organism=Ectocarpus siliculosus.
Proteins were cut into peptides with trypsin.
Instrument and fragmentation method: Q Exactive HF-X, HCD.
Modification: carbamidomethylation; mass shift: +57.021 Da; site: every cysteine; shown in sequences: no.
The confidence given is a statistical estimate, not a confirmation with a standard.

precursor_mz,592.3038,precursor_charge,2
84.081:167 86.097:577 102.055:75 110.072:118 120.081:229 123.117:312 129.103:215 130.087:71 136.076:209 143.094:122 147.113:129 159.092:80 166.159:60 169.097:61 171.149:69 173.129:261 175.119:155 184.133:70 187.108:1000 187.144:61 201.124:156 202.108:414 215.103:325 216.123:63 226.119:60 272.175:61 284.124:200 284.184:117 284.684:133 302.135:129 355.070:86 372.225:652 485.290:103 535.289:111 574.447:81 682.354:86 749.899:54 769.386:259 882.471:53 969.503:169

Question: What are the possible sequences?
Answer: DVSLSFYPGAK, probability 99%

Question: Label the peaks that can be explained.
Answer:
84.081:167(Imm-K-NH3) 86.097:577(Imm-L/I) 102.055:75(unknown) 110.072:118(unknown) 120.081:229(Imm-F) 123.117:312(unknown) 129.103:215(y1-H2O) 130.087:71(y1-NH3) 136.076:209(Imm-Y) 143.094:122(unknown) 147.113:129(y1) 159.092:80(unknown) 166.159:60(unknown) 169.097:61(unknown) 171.149:69(unknown) 173.129:261(unknown) 175.119:155(unknown) 184.133:70(unknown) 187.108:1000(a2) 187.144:61(unknown) 201.124:156(y2-NH3) 202.108:414(unknown) 215.103:325(b2) 216.123:63(unknown) 226.119:60(int. PGA) 272.175:61(unknown) 284.124:200(b3-H2O) 284.184:117(unknown) 284.684:133(unknown) 302.135:129(b3) 355.070:86(unknown) 372.225:652(y4) 485.290:103(unknown) 535.289:111(y5) 574.447:81(unknown) 682.354:86(y6) 749.899:54(unknown) 769.386:259(y7) 882.471:53(y8) 969.503:169(y9)

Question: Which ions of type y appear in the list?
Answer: y1, y4, y5, y6, y7, y8 and y9.

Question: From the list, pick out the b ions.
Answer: b2 and b3.